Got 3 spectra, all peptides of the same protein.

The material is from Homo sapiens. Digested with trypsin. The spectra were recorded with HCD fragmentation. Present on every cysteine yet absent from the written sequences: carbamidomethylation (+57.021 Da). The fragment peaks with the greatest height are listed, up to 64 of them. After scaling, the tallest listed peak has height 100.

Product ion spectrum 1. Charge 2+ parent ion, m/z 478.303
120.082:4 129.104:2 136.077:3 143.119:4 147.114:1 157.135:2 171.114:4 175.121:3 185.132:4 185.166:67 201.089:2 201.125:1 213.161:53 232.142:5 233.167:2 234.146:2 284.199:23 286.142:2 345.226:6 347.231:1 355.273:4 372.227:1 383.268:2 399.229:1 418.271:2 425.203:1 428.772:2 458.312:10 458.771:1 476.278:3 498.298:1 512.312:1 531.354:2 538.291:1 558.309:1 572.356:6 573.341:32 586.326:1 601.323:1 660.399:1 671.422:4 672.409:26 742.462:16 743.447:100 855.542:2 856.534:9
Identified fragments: y1 +R 175.121, y2 +G 232.142, y3 +L 345.226, y4 +I 458.312, y5 +N[Deamidated] 573.341, y6 +V 672.409, y7 +A 743.447, y7++ 372.227, y8 +L 856.534, y8++ 428.772, b2 +VL 213.161, b3 +A 284.199, b4 +V 383.268, b5 +N[Deamidated] 498.298, a2 185.166, a4 355.273, internal-AV-CO 143.119, internal-LA-CO 157.135, internal-AV 171.114, internal-LA 185.132, internal-AVN[Deamidated] 286.142, internal-LAVN[Deamidated] 399.229
Assignment: VLAVN[Deamidated]ILGR (secure, 99%)

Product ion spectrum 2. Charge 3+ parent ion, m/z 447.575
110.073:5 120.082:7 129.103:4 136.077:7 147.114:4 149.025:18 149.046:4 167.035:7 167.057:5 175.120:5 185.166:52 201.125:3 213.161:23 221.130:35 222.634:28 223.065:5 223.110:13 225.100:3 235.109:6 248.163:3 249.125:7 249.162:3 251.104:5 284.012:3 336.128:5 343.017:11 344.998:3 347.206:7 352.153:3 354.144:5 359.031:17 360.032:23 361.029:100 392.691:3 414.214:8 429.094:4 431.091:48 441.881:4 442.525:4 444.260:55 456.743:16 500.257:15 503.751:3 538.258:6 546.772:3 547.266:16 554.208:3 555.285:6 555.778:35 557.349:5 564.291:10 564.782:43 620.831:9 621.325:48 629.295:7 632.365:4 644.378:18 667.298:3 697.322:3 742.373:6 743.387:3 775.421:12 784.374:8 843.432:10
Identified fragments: y1 +R 175.120, y3 +AT 347.206, y4 +P 444.260, y4++ 222.634, y5 +L 557.349, y6 +S 644.378, y7 +M 775.421, y8++ +H 456.743, y9++ +S 500.257, y10++ +Q[Deamidated] 564.782, y11++ +L 621.325, b2 +VL 213.161, b7 784.374, b7++ 392.691, y10-H2O++ 555.778, a2 185.166, internal-SL 201.125, internal-SH 225.100, internal-Q[Deamidated]SH 354.144, immonium H 110.073
Assignment: VLQ[Deamidated]SHMSLPATR (secure, 99%)

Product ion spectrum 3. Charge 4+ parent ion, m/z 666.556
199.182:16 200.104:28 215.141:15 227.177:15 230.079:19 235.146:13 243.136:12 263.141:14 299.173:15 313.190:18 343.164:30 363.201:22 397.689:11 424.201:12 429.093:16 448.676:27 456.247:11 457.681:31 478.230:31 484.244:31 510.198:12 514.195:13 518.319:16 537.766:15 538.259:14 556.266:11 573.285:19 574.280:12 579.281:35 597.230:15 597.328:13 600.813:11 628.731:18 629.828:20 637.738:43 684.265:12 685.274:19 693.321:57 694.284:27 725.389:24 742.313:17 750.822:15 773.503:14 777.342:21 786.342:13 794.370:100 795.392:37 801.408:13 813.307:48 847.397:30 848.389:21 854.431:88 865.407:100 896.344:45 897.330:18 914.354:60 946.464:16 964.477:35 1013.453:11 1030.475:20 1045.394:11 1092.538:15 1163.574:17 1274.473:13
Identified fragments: y3 +TSR 363.201, y4 +D 478.230, y5 +T 579.281, y6 +N 693.321, y7 +T 794.370, y7++ 397.689, y8 +A 865.407, y9 +V 964.477, y10 +Q 1092.538, y11 +A 1163.574, b4 510.198, b5 +S 597.230, b6 +S 684.265, b7 +E 813.307, b8 +T 914.354, b8++ 457.681, b9 +M 1045.394, b11 +ND 1274.473, b11++ 637.738, b12++ +L 694.284, b13++ +L 750.822, b14++ +A 786.342, y7-NH3 777.342, y8-H2O 847.397, y8-NH3 848.389, y8-H2O++ 424.201, y9-H2O 946.464, y10-H2O++ 537.766, y10-NH3++ 538.259, y11-H2O++ 573.285, y12-H2O++ 629.828, b8-H2O 896.344, b8-NH3 897.330, b8-H2O++ 448.676, b9-H2O++ 514.195, b11-H2O++ 628.731, b12-H2O++ 685.274, b13-NH3++ 742.313, internal-LL-CO 199.182, internal-AQ 200.104, internal-LL 227.177, internal-ND 230.079, internal-AQV 299.173, internal-LAQ 313.190, internal-NDL 343.164, internal-NDLL 456.247
Assignment: NHEESSETMNDLLAQVATNTDTSR (secure, 99%)

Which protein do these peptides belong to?
AP-1 complex subunit gamma-like 2 (AP1G2, O75843).

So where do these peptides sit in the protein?
NHEESSETMNDLLAQVATNTDTSR (260-283), VLAVNILGR (308-316), VLQSHMSLPATR (513-524).

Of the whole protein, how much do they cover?
They cover 6% of the protein, 45 of its 785 residues.